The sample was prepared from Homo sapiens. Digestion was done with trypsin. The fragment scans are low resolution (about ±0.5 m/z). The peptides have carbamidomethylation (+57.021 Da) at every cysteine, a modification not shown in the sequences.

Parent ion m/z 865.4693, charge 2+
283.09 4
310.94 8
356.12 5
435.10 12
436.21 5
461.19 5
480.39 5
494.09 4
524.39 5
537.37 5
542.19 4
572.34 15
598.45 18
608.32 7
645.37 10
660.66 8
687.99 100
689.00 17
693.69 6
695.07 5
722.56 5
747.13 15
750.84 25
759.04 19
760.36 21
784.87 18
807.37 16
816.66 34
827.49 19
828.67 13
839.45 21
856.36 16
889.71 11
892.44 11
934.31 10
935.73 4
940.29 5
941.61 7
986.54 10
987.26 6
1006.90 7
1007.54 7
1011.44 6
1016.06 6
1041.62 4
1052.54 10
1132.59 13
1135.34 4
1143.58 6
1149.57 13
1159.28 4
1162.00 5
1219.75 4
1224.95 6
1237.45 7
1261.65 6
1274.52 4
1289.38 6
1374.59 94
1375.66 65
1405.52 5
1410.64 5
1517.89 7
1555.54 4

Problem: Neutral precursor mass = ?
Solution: From (m/z − 1.00728) × 2 we get 1728.924 Da.

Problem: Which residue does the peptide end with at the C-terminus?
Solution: Arginine, written R.

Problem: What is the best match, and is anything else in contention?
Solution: VIE(me)PQYFGLAYLFR (0.90)

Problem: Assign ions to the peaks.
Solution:
598.45  y4
839.45  y7
986.54  y8
1149.57  y9
1374.59  y11
687.99  y11^2+
1517.89  y12
356.12  b3
1132.59  b10
435.10  y3 or b4-H2O
856.36  parent-H2O^2+
1375.66  y11 isotope

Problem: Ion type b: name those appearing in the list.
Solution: b3 and b10.